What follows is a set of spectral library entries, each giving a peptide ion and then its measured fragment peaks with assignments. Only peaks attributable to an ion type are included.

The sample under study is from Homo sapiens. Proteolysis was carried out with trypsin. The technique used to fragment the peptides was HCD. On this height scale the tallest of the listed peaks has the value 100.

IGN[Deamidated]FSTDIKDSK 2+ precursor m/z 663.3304
120.080: 40 (immonium F); 129.102: 47 (y1-18); 130.086: 12 (y1-17); 143.118: 14 (a2); 147.113: 20 (y1); 171.113: 19 (b2); 216.134: 6 (y2-18); 217.096: 7 (int FS-18); 234.144: 56 (y2); 235.107: 57 (int FS)
242.186: 6 (int IK); 244.129: 7 (int KD); 258.144: 8 (a3); 263.102: 11 (int N[Deamidated]F); 286.139: 9 (b3); 304.113: 17 (int STD); 320.124: 13 (int GN[Deamidated]F); 349.171: 21 (y3); 417.197: 9 (int STDI); 447.232: 8 (y8^2)
459.255: 10 (y4-18); 477.265: 38 (y4); 520.765: 13 (y9^2); 578.277: 17 (y10^2); 590.349: 28 (y5); 606.791: 19 (y11^2); 705.377: 25 (y6); 708.319: 6 (a7); 736.313: 8 (b7); 788.418: 6 (y7-18)
806.424: 34 (y7); 875.445: 13 (y8-18); 893.456: 100 (y8); 1040.525: 24 (y9); 1092.527: 6 (b10); 1155.550: 14 (y10); 1194.560: 10 (y11-18); 1212.571: 49 (y11)
Reliability: 0.99

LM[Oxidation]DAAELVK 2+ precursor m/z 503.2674
129.102: 84 (y1-18); 130.086: 49 (y1-17); 147.113: 88 (y1); 197.128: 42 (b2-64); 246.181: 45 (y2); 258.108: 28 (int DAA); 261.127: 18 (b2); 272.124: 17 (int AAE); 312.155: 16 (b3-64); 314.170: 21 (int AEL)
334.105: 17 (int M[Oxidation]DA); 359.264: 29 (y3); 376.153: 16 (b3); 385.206: 13 (int AAEL); 387.150: 69 (int DAAE); 471.267: 32 (prec-64^2); 488.308: 23 (y4); 559.343: 37 (y5); 583.271: 38 (b6-64); 630.381: 37 (y6)
647.271: 17 (b6); 696.354: 26 (b7-64); 745.407: 100 (y7); 828.444: 49 (y8-64); 892.442: 35 (y8)
Reliability: 0.99

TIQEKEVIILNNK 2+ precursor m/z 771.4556
129.103: 57 (y1-18); 130.087: 6 (y1-17); 147.114: 12 (y1); 187.146: 100 (a2); 215.141: 30 (b2); 228.137: 6 (int LN); 230.116: 6 (int QE-28); 240.100: 7 (int QE-18); 240.136: 10 (int EK-18); 244.131: 14 (y2-17)
258.110: 28 (int QE); 258.145: 6 (int EK); 261.158: 39 (y2); 343.201: 27 (b3); 358.175: 18 (y3-17); 368.197: 10 (int QEK-18); 375.202: 44 (y3); 386.207: 6 (int QEK); 454.232: 7 (b4-18); 471.259: 12 (y4-17)
472.244: 17 (b4); 488.287: 55 (y4); 600.346: 10 (b5); 601.372: 41 (y5); 655.384: 33 (y11-18^2); 655.881: 57 (y11-17^2); 664.389: 19 (y11^2); 664.889: 20 (y11^2 isotope); 711.377: 13 (b6-18); 714.457: 33 (y6)
720.929: 7 (y12^2); 729.384: 23 (b6); 762.946: 19 (prec-17^2); 813.528: 23 (y7); 828.453: 25 (b7); 925.547: 8 (y8-17); 941.539: 32 (b8); 1054.621: 27 (b9); 1070.666: 28 (y9); 1167.711: 8 (b10)
1199.710: 25 (y10); 1310.748: 10 (y11-17); 1327.772: 15 (y11)
Reliability: 0.99

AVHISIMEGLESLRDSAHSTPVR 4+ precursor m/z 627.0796
102.056: 43 (immonium E); 104.054: 23 (immonium M); 110.072: 75 (immonium H); 143.118: 14 (a2); 171.113: 17 (b2); 175.119: 18 (y1); 290.161: 16 (b3-18); 308.172: 71 (b3); 348.694: 15 (y6^2); 371.241: 12 (y3)
421.256: 21 (b4); 427.728: 13 (y8^2); 472.289: 12 (y4); 559.321: 36 (y5); 580.301: 17 (b16^3); 584.552: 79 (y21^4); 584.801: 100 (y21^4 isotope); 603.361: 11 (b6-18); 622.825: 21 (prec-17^4); 623.077: 17 (prec-17^4 isotope)
628.979: 16 (y17^3); 663.353: 25 (y12^2); 666.673: 10 (y18^3); 695.685: 35 (y19^3); 727.874: 28 (y13^2); 733.383: 16 (y20^3); 812.928: 36 (y15^2); 877.445: 31 (y16^2); 905.460: 12 (b17^2); 938.475: 10 (b9)
942.966: 38 (y17^2); 1043.025: 21 (y19^2)
Reliability: 0.99